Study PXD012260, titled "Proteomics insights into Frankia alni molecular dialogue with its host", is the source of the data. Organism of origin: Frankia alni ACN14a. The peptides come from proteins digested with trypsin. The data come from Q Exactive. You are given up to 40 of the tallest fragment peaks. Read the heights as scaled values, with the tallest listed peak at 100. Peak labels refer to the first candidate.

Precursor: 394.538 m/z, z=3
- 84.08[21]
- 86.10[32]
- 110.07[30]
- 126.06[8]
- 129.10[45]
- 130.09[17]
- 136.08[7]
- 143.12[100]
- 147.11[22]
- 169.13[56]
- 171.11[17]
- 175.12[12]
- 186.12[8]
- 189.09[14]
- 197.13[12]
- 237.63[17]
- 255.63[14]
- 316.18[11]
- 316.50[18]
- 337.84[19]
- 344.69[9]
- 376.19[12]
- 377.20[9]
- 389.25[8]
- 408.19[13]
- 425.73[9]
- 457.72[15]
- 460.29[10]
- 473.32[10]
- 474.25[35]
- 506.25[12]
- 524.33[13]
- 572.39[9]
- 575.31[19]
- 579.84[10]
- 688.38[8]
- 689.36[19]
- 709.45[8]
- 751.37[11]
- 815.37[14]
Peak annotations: 84.08: imm. K-17, 86.10: imm. L/I, 110.07: imm. H, 129.10: y(1)-18, 130.09: y(1)-17, 143.12: a(2), 147.11: y(1), 169.13: internal PV-28, 171.11: b(2), 197.13: internal PV, 237.63: y(4)^2, 337.84: y(9)^3, 376.19: y(7)-64^2, 377.20: y(3), 408.19: y(7)^2, 425.73: y(8)-64^2, 457.72: y(8)^2, 474.25: y(4), 506.25: y(9)^2, 751.37: y(7)-64, 815.37: y(7)
Best hit: GIPVGM(ox)HPTEK (near certain)
Molecular formula: C51H84N14O16S | Bonds covered: 6 of 10 | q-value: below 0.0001 | Protein's organism: Frankia alni | Order not fixed by the main ion series: G1-I2, G5-H7, T9-E10